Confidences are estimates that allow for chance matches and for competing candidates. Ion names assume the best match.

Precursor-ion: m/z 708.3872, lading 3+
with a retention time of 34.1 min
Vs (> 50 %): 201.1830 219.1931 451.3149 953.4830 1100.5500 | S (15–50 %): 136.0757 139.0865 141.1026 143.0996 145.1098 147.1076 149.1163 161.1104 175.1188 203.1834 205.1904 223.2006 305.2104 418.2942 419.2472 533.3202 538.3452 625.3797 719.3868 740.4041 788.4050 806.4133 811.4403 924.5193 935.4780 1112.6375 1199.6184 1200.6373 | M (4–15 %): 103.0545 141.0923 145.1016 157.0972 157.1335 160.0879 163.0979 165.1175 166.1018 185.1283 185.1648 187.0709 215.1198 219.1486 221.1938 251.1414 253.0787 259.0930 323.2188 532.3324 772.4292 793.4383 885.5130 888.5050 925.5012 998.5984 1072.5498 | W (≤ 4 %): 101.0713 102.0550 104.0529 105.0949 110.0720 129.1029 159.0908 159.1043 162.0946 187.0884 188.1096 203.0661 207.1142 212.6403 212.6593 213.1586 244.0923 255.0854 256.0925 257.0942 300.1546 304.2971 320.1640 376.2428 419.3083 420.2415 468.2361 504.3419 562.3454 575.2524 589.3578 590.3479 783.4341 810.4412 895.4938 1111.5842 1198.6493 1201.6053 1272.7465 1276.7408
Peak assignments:
102.0550 → Imm-E
300.1546 → int. IAD
305.2104 → intact tag
418.2942 → b(1)
451.3149 → y(1)
533.3202 → b(2)
538.3452 → y(2)
562.3454 → a(3)
625.3797 → y(3)
719.3868 → b(4)
740.4041 → y(4)
788.4050 → b(5)-H2O
793.4383 → y(5)-H2O
806.4133 → b(5)
811.4403 → y(5)
924.5193 → y(6)
935.4780 → b(6)-H2O
953.4830 → b(6)
1072.5498 → a(7)
1100.5500 → b(7)
1199.6184 → b(8)
Interpretation: (itraq8)-IDGESFFVIADSSK(itraq8) - 0.99
Modified residues: an iTRAQ 8-plex tag on the N-terminus and an iTRAQ 8-plex tag on K14
Monoisotopic mass: 2122.1408 Da
Share of listed intensity explained: 43%
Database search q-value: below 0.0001
Residues whose order the peaks leave open: G3-E4

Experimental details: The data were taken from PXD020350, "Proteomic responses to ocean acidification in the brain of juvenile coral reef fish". This one is from Acanthochromis polyacanthus. Recorded for this sample: material: whole brain; time: juvenile, 5 weeks old; extract: protein, tryptic peptides, SCX fractionated; mixed channels: control and elevated CO2 (short-term, long-term, inter-generational) for sensitive and tolerant parental phenotypes. For digestion, trypsin was used. Tandem mass spectra were obtained on Q Exactive HF.